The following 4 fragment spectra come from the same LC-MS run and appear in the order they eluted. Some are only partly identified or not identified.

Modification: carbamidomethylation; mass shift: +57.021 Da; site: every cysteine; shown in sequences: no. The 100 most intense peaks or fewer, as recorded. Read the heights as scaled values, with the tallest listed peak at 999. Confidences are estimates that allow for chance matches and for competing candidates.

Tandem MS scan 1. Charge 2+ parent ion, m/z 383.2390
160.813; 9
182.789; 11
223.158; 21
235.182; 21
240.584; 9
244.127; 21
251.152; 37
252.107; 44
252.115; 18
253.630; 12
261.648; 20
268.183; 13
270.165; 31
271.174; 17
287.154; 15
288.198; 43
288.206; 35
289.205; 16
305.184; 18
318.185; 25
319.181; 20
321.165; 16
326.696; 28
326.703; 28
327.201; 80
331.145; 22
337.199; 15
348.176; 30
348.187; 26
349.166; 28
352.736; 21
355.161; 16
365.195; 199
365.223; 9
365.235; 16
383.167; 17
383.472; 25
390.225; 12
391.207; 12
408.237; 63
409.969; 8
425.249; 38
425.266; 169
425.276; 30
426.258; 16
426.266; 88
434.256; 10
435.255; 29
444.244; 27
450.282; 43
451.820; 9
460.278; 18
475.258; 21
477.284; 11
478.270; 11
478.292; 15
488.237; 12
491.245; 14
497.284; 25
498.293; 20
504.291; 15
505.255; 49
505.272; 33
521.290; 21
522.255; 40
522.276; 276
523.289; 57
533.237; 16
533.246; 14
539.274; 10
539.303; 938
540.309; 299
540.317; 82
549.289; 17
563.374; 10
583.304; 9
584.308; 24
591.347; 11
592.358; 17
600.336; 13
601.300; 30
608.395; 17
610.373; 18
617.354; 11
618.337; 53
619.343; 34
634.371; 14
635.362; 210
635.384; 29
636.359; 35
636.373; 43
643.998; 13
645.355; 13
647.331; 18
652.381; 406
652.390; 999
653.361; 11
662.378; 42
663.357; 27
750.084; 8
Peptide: ILPTHGK [50%]; else something else [50%]
Peak assignments: 539.303 [y5+], 652.381 [y6+], 540.309 [y5+ isotope], 522.276 [y5-NH3+], 635.362 [y6-NH3+], 425.276 [b4+], 326.696 [y6++], 318.185 [y6-NH3++], 521.290 [y5-H2O+], 634.371 [y6-H2O+]

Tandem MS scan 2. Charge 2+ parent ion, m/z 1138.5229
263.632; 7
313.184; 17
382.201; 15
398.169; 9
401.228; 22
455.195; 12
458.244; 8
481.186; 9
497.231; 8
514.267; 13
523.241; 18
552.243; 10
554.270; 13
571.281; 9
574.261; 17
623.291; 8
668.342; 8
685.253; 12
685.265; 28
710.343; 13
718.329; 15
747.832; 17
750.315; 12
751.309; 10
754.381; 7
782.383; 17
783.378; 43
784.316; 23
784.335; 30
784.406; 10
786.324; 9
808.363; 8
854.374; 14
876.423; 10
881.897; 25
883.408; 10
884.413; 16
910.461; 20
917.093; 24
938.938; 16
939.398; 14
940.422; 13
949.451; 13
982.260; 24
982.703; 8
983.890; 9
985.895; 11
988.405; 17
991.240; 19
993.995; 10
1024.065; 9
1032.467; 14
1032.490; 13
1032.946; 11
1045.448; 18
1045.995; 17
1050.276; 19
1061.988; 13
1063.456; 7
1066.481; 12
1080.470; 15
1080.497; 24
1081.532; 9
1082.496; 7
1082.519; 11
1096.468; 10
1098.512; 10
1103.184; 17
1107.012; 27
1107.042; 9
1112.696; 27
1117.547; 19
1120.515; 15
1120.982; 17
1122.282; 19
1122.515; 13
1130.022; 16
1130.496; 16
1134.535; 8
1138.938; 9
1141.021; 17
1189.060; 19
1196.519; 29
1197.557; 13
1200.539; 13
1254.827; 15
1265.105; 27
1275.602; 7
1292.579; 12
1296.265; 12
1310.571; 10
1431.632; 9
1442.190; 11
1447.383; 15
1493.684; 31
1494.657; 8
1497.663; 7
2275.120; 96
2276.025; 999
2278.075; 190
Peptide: NVVSGGGPNPSNPDTVVM(ox)CGSSK [90%]
Formula: C91H150N28O36S2; Precursor mass error: +4.5 ppm; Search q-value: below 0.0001; Residues whose order the peaks leave open: N1-V3, S4-G6, P10-S11, P13-D14, M18-K23
Peak assignments: 2276.025 [p+], 784.335 [y7+], 1196.519 [y11+], 685.265 [y6+], 881.897 [y17++], 1080.497 [b12+], 747.832 [y14++], 782.383 [b9+], 313.184 [b3+], 1130.022 [p-NH3++], 949.451 [b11-NH3+], 514.267 [b6+], 1292.579 [b14+], 883.408 [y8+], 1310.571 [y12+], 571.281 [b7+], 497.231 [b6-NH3+], 668.342 [b8+], 1494.657 [y14+], 754.381 [a9+]

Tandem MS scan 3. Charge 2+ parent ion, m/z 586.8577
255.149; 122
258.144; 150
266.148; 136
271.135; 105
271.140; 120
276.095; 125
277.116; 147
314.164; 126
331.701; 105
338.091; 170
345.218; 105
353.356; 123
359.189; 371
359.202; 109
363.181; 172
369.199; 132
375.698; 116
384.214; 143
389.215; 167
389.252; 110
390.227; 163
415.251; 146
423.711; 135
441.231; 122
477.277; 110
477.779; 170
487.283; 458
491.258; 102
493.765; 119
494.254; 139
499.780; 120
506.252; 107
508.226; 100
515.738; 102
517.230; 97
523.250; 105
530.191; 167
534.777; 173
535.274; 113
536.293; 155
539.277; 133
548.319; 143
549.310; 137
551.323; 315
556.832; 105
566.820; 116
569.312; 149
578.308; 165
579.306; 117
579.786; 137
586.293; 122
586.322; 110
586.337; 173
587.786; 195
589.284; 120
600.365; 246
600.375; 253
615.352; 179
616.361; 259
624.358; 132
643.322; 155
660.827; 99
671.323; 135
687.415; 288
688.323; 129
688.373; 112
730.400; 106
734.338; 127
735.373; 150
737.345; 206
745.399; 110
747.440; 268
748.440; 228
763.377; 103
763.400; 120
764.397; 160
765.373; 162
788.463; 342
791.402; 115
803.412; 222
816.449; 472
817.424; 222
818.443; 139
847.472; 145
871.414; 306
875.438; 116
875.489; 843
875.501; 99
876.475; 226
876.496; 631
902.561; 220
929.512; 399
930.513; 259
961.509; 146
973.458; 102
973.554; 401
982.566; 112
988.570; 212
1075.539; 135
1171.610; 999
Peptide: AILQFIKPDK [90%]
Formula: C56H93N13O14; Precursor mass error: +3.7 ppm; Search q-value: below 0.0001; Residues whose order the peaks leave open: A1-I2, P8-K10
Peak assignments: 487.283 [y4+], 359.189 [y3+], 747.440 [y6+], 600.375 [y5+], 748.440 [y6+ isotope], 988.570 [y8+], 730.400 [y6-NH3+], 875.501 [y7+]

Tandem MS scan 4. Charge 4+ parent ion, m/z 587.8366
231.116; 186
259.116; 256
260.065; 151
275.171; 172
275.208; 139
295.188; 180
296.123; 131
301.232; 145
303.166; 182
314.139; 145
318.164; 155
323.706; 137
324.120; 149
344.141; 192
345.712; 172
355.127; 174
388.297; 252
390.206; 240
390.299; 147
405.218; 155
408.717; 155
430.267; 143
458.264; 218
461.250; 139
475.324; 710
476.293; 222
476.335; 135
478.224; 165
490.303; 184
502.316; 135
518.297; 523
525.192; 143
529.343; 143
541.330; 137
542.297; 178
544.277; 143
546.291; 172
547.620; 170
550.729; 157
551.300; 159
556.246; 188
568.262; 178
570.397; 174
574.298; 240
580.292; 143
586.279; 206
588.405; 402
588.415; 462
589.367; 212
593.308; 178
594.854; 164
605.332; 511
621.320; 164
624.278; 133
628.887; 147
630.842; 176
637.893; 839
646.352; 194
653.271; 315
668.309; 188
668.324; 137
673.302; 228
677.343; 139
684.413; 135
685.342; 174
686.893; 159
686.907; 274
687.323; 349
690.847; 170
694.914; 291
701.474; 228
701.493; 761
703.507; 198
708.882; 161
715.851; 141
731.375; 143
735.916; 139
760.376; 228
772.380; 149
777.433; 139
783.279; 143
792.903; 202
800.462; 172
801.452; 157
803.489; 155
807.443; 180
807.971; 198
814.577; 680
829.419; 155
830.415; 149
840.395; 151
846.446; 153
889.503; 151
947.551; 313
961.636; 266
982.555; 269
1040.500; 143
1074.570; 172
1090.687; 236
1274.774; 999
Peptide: SIKEFLQNNPSEFILLSIKK [99%]
Formula: C109H178N26O31; Precursor mass error: +0.9 ppm; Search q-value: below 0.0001; Residues whose order the peaks leave open: S1-E4, L6-N8, P10-S11
Peak assignments: 1274.774 [y11+], 637.893 [y11++], 701.493 [y6+], 475.324 [y4+], 814.577 [y7+], 518.297 [internal IKEF], 605.332 [b5+], 694.914 [y12++], 961.636 [y8+], 388.297 [y3+], 390.206 [internal EFL], 1090.687 [y9+], 458.264 [b4+], 303.166 [b5++], 807.443 [y14-NH3++], 570.397 [y5-H2O+], 685.342 [b12-H2O++], 1074.570 [b9+], 621.320 [b11-NH3++], 628.887 [y11-H2O++], 430.267 [a4+], 275.208 [y2+]

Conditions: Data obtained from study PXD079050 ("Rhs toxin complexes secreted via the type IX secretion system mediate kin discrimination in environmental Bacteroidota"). Organism: Chryseobacterium nematophagum. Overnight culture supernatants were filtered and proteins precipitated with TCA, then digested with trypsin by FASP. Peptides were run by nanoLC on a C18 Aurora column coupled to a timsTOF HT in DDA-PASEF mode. Sample conditions: material: culture supernatant (secreted proteins); genotype: wild type; time: overnight culture; extract: TCA precipitation. The protein sample was treated with trypsin for digestion. Data acquired on timsTOF HT.